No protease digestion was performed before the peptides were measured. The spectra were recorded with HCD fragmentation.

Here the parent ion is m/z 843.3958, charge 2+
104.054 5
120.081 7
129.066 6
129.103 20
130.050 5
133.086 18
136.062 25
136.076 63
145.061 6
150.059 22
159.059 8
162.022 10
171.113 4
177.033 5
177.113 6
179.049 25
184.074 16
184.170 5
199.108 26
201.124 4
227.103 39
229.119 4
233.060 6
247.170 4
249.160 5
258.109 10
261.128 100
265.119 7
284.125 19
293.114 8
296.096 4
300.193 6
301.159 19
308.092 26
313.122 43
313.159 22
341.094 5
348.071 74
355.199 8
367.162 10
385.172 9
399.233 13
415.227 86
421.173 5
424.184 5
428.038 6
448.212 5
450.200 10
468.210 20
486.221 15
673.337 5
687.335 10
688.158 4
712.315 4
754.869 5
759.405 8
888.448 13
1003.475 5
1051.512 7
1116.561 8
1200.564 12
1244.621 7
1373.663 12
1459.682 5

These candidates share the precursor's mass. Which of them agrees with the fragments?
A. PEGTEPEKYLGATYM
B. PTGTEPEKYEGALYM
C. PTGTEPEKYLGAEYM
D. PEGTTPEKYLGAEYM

D (PEGTTPEKYLGAEYM).

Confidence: 90%
Fragment assignments: y(1) = 150.059; y(2) = 313.122; y(10) = 1200.564; y(13) = 1459.682; b(2) = 227.103; b(3) = 284.125; b(4) = 385.172; b(5) = 486.221; b(7) = 712.315; b(9) = 1003.475; b(10) = 1116.561; b(12) = 1244.621; b(13) = 1373.663; b(13)^2+ = 687.335; b(4)-H2O = 367.162; b(5)-H2O = 468.210; a(2) = 199.108; GAE internal = 258.109; PEK internal = 355.199; GAEY internal = 421.173; M immonium = 104.054; Y immonium = 136.076